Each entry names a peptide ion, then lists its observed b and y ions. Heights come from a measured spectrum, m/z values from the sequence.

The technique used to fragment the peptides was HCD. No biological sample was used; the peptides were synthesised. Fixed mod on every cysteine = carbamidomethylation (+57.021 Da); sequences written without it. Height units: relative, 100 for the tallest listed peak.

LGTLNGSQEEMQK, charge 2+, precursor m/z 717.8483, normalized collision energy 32
147.113 ... 16.0 y1
171.113 ... 15.0 b2
272.160 ... 53.0 b3
275.171 ... 16.0 y2
385.245 ... 4.0 b4
406.212 ... 26.0 y3
499.287 ... 4.0 b5
525.730 ... 4.0 y9++
535.254 ... 18.0 y4
582.272 ... 3.0 y10++
664.297 ... 19.0 y5
792.356 ... 15.0 y6
879.388 ... 31.0 y7
936.409 ... 83.0 y8
1029.485 ... 3.0 b10
1050.452 ... 100.0 y9
1163.536 ... 17.0 y10
1264.584 ... 4.0 y11
1321.605 ... 7.0 y12

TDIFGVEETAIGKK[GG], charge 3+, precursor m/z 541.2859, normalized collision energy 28
217.082 ... 61.0 b2
261.156 ... 25.0 y1
280.182 ... 10.0 y4++
315.700 ... 3.0 y5++
330.166 ... 41.0 b3
366.224 ... 7.0 y6++
389.251 ... 20.0 y2
446.272 ... 100.0 y3
477.234 ... 10.0 b4
495.267 ... 5.0 y8++
534.256 ... 11.0 b5
544.801 ... 8.0 y9++
559.356 ... 87.0 y4
573.312 ... 12.0 y10++
630.393 ... 55.0 y5
633.324 ... 25.0 b6
646.846 ... 44.0 y11++
703.388 ... 16.0 y12++
731.441 ... 43.0 y6
760.901 ... 2.0 y13++
762.367 ... 13.0 b7
860.484 ... 24.0 y7
891.409 ... 11.0 b8
989.526 ... 21.0 y8
992.457 ... 6.0 b9
1063.494 ... 4.0 b10
1088.595 ... 2.0 y9
1145.616 ... 7.0 y10

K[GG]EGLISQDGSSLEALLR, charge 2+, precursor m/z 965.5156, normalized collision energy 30
175.119 ... 12.0 y1
288.203 ... 7.0 y2
372.188 ... 22.0 b2
401.287 ... 7.0 y3
429.209 ... 10.0 b3
472.324 ... 13.0 y4
542.293 ... 35.0 b4
601.367 ... 7.0 y5
655.377 ... 43.0 b5
714.451 ... 4.0 y6
742.409 ... 9.0 b6
801.483 ... 8.0 y7
870.468 ... 5.0 b7
888.515 ... 6.0 y8
945.536 ... 36.0 y9
985.495 ... 8.0 b8
1042.516 ... 1.0 b9
1060.563 ... 30.0 y10
1129.548 ... 1.0 b10
1188.622 ... 23.0 y11
1275.654 ... 100.0 y12
1388.738 ... 40.0 y13
1458.707 ... 2.0 b13
1501.822 ... 5.0 y14
1558.844 ... 28.0 y15
1687.886 ... 4.0 y16
1755.912 ... 1.0 b16

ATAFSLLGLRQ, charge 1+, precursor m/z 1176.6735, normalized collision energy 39
147.076 ... 42.8 y1
173.092 ... 60.0 b2
244.129 ... 88.6 b3
303.178 ... 48.6 y2
391.198 ... 51.4 b4
416.262 ... 28.6 y3
473.283 ... 51.4 y4
478.230 ... 100.0 b5
586.367 ... 45.7 y5
591.314 ... 51.4 b6
699.451 ... 25.7 y6
704.398 ... 14.3 b7
761.419 ... 17.1 b8
786.483 ... 14.3 y7
933.552 ... 8.6 y8
1004.589 ... 68.6 y9
1030.604 ... 91.4 b10

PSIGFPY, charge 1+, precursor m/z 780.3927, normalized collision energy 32
185.092 ... 33.0 b2
279.134 ... 100.0 y2
298.176 ... 11.0 b3
355.198 ... 47.0 b4
426.202 ... 17.0 y3
502.266 ... 48.0 b5

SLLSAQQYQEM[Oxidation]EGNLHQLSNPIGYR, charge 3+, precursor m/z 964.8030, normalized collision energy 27
175.119 ... 17.5 y1
201.123 ... 100.0 b2
314.207 ... 33.0 b3
395.204 ... 18.6 y3
401.239 ... 16.5 b4
472.277 ... 13.4 b5
592.812 ... 9.3 y10++
600.335 ... 11.3 b6
605.341 ... 27.8 y5
649.354 ... 3.1 y11++
706.376 ... 3.1 y12++
719.383 ... 11.3 y6
728.394 ... 9.3 b7
734.886 ... 12.4 y13++
799.408 ... 9.3 y14++
806.416 ... 21.7 y7
872.925 ... 15.5 y15++
891.457 ... 7.2 b8
919.500 ... 19.6 y8
937.447 ... 19.6 y16++
1001.476 ... 35.1 y17++
1019.516 ... 3.1 b9
1047.558 ... 18.6 y9
1083.008 ... 62.9 y18++
1147.037 ... 39.2 y19++
1184.617 ... 18.6 y10
1211.066 ... 28.9 y20++
1246.585 ... 20.6 y21++
1249.603 ... 3.1 b22++
1290.101 ... 36.1 y22++
1297.701 ... 3.1 y11
1346.643 ... 8.2 y23++